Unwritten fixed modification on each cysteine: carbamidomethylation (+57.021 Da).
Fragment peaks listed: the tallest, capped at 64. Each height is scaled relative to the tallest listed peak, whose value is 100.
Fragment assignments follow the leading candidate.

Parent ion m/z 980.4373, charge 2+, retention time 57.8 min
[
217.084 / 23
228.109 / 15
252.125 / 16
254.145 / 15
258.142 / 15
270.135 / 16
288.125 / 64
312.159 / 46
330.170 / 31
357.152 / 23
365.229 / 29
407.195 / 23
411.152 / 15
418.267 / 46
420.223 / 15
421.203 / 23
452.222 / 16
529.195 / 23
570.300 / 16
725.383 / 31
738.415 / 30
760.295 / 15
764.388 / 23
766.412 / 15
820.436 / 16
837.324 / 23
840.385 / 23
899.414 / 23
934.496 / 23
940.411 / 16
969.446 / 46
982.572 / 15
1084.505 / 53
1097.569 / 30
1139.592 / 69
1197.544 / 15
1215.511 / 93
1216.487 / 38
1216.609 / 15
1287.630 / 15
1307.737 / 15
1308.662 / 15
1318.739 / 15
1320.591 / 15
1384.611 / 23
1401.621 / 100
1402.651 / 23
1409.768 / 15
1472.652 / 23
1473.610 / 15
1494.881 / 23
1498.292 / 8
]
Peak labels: 418.267 (y4) | 725.383 (y7) | 969.446 (y9) | 1215.511 (y11) | 1401.621 (y12) | 1472.652 (y13) | 330.170 (b3) | 312.159 (b3-H2O)
Peptide: LSEASAWMDEDGYSAVTK - 90%
Precursor mass error: +1.7 ppm
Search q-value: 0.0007
Precursor neutral mass: 1958.860 Da

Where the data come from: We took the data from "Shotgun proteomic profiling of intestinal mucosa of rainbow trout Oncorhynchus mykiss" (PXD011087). This sample is of Oncorhynchus mykiss origin. Conditions of this sample: material: posterior intestinal mucosa; treatment: Yersinia ruckeri biotype 2 (A7959-11) bath exposure; time: 3 days post exposure; extract: FASP tryptic digest. Peptides were generated by digestion with trypsin. MS used: TripleTOF 5600.